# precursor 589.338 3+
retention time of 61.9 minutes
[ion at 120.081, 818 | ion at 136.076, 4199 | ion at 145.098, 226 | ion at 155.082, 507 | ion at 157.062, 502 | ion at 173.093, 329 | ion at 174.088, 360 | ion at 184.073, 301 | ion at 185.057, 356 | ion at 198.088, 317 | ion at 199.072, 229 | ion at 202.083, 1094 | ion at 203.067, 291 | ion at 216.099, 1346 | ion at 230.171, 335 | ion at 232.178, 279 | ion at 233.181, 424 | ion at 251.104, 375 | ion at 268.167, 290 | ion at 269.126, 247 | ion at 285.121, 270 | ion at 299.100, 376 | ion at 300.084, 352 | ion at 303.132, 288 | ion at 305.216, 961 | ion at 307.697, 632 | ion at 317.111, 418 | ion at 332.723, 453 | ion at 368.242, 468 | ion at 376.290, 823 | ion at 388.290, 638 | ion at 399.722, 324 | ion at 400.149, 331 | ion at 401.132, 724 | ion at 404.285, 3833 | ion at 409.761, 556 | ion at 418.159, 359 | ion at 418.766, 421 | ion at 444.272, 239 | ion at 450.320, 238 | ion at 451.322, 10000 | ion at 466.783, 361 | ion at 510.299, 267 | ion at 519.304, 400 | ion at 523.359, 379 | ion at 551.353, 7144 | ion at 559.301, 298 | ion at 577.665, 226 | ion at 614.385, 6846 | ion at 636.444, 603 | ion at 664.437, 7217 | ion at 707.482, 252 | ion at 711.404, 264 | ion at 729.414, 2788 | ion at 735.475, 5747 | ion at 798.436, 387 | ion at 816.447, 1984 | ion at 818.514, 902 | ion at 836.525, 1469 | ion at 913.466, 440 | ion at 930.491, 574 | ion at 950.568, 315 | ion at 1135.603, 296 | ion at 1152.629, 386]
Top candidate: [+304.2071]-VFLATNSDYK[+304.2071], 99%
Formula: C69[13C]14H130N14[15N]4O23
Calculated mass: 1764.9907 Da
Protein: Cytosolic purine 5'-nucleotidase (Nt5c2, Q3V1L4)
Residues: 245-254
Organism: Mus musculus
Observed mass: 1764.992 Da
Residues the ladder does not order: none
Peak labels: y1 (451.322), b3 (664.437), b2 (551.353), y2 (614.385), b4 (735.475), imm(Y) (136.076), b1 (404.285), y3 (729.414), y4 (816.447), b5 (836.525), int TN (216.099), int NS (202.083), intact tag (305.216), b5-18 (818.514), a1 (376.290), imm(F) (120.081), y2^2 (307.697), a3 (636.444), y5 (930.491), int AT-18 (155.082), y5-17 (913.466), int NSD (317.111), y4-18 (798.436), b8 (1152.629), a2 (523.359), int NSD-18 (299.100), int NS-28 (174.088), int TNSD (418.159), int SD-18 (185.057), int AT (173.093), y4-18^2 (399.722), int TN-18 (198.088), b6 (950.568), int NS-18 (184.073), b8-17 (1135.603), int SD (203.067), int TNS (303.132), int TNS-18 (285.121), y3-18 (711.404), a4 (707.482), int AT-28 (145.098)

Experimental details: The origin of the sample is Mus musculus. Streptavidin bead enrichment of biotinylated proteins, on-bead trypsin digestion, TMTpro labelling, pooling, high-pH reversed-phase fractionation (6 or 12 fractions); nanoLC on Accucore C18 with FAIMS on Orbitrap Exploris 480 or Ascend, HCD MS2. Experimental condition: extract: streptavidin-enriched biotinylated proteins; fraction: fraction 8. The enzyme used for digestion was trypsin. The spectra were recorded with HCD fragmentation.